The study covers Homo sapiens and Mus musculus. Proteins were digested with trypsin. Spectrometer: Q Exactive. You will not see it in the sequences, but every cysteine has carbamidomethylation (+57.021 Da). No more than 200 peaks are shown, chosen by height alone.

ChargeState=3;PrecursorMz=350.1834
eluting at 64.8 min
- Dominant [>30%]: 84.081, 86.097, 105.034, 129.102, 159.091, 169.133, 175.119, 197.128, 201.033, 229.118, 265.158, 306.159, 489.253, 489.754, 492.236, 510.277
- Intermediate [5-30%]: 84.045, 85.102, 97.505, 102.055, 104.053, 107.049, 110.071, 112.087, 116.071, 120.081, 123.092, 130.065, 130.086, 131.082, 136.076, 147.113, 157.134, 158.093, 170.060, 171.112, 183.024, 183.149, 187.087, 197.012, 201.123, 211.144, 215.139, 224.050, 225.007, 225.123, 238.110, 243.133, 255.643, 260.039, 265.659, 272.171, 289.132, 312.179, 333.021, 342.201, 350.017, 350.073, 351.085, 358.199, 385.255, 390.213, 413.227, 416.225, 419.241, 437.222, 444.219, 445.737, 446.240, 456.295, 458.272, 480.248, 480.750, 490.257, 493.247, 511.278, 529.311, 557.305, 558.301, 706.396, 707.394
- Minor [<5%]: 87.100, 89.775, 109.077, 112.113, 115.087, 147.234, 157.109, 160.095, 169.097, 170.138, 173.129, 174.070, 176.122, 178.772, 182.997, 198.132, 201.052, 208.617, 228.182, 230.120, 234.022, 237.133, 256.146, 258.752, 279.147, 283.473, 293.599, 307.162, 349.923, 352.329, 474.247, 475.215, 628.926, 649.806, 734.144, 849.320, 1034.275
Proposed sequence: ASRELWMR
Match confidence: 99%
Chemical formula: C45H73N15O12S | Calculated monoisotopic mass: 1047.5284 Da | Matched intensity: 40% | Cleavages seen: 7 of 7 | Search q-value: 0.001 | Protein match: Glutathione S-transferase kappa 1 (GSTK1, Q9Y2Q3) | Protein positions: 117-124 | Organism: Homo sapiens
Ion assignments: 86.097 -> L/I immonium, 489.253 -> y7++, 175.119 -> y1, 306.159 -> y2, 159.091 -> W immonium, 489.754 -> y7++ M+1, 492.236 -> y3, 444.219 -> b4, 529.311 -> a5, 102.055 -> E immonium, 480.248 -> y7-H2O++, 557.305 -> b5, 112.087 -> R-NH3 immonium, 289.132 -> y2-NH3, 416.225 -> a4, 445.737 -> y6++, 104.053 -> M immonium, 158.093 -> b3++, 131.082 -> a2, 84.045 -> E-H2O immonium, 238.110 -> y3-NH3++, 437.222 -> y6-NH3++, 446.240 -> y6++ M+1, 490.257 -> y7++ M+2, 480.750 -> y7-H2O++ M+1, 307.162 -> y2 M+1, 87.100 -> L/I immonium M+1, 157.109 -> y1-H2O, 160.095 -> W immonium M+1, 176.122 -> y1 M+1, 475.215 -> y3-NH3